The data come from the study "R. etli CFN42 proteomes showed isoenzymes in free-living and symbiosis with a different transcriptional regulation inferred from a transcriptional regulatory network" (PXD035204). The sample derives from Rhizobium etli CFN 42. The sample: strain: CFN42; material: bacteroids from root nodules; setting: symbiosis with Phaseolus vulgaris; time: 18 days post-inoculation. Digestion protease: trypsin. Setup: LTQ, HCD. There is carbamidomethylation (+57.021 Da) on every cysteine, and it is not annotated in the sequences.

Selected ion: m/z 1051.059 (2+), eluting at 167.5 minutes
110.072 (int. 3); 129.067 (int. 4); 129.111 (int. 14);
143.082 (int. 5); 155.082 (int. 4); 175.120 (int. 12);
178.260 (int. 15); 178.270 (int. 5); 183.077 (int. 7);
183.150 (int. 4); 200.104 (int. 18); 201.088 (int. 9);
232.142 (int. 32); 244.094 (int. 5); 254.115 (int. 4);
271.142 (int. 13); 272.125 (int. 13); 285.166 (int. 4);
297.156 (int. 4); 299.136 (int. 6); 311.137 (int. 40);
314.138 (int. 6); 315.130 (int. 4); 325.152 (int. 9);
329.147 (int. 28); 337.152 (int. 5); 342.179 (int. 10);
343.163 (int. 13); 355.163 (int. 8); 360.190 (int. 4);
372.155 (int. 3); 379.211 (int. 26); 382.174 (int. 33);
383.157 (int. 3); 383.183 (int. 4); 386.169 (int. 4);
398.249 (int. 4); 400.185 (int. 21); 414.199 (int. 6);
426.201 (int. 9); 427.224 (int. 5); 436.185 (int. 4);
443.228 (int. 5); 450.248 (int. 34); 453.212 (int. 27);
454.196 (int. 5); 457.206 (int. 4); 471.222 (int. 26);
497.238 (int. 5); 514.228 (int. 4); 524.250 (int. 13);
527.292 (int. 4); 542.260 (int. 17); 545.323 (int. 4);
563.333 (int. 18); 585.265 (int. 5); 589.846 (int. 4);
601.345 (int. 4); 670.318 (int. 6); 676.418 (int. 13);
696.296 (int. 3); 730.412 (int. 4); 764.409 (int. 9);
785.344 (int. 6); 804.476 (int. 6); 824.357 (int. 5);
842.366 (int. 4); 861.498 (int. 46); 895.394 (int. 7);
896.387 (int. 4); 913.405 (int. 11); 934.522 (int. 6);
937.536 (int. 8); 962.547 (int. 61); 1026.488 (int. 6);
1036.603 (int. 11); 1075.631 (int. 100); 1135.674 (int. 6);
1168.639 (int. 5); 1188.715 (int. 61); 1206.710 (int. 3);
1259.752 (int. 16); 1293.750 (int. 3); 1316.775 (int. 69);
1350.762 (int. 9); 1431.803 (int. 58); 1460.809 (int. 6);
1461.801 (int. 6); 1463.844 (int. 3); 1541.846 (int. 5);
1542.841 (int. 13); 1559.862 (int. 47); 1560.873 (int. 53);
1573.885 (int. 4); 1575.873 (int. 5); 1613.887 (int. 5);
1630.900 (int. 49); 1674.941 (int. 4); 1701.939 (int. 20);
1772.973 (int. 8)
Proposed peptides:
1. EAQAAAQDGAILTGQLLAFGR (confidence 99%)
Formula: C91H149N27O30
Share of listed intensity explained: 80%
Cleavages seen: 19 of 20
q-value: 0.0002
Protein match: Sensor protein FixL (fixL, Q2JYD8)
Location: 293-313
Precursor neutral mass: 2100.103 Da
Interpreted peaks: 129.067 = internal GA | 143.082 = internal AA | 175.120 = y1 | 183.077 = b2-H2O | 200.104 = internal AQ | 201.088 = b2 | 232.142 = y2 | 244.094 = internal QD | 271.142 = internal AQA | 311.137 = b3-H2O | 315.130 = internal AQD | 329.147 = b3 | 342.179 = internal AQAA | 372.155 = internal AQDG | 379.211 = y3 | 382.174 = b4-H2O | 383.157 = b4-NH3 | 386.169 = internal AAQD | 400.185 = b4 | 443.228 = a5 | 450.248 = y4 | 453.212 = b5-H2O | 454.196 = b5-NH3 | 471.222 = b5 | 524.250 = b6-H2O | 542.260 = b6 | 563.333 = y5 | 670.318 = b7 | 676.418 = y6 | 785.344 = b8 | 804.476 = y7 | 824.357 = b9-H2O | 842.366 = b9 | 861.498 = y8 | 895.394 = b10-H2O | 896.387 = b10-NH3 | 913.405 = b10 | 962.547 = y9 | 1026.488 = b11 | 1075.631 = y10 | 1188.715 = y11 | 1259.752 = y12 | 1316.775 = y13 | 1431.803 = y14 | 1541.846 = y15-H2O | 1542.841 = y15-NH3 | 1559.862 = y15 | 1560.873 = y15 isotope | 1613.887 = y16-NH3 | 1630.900 = y16 | 1701.939 = y17 | 1772.973 = y18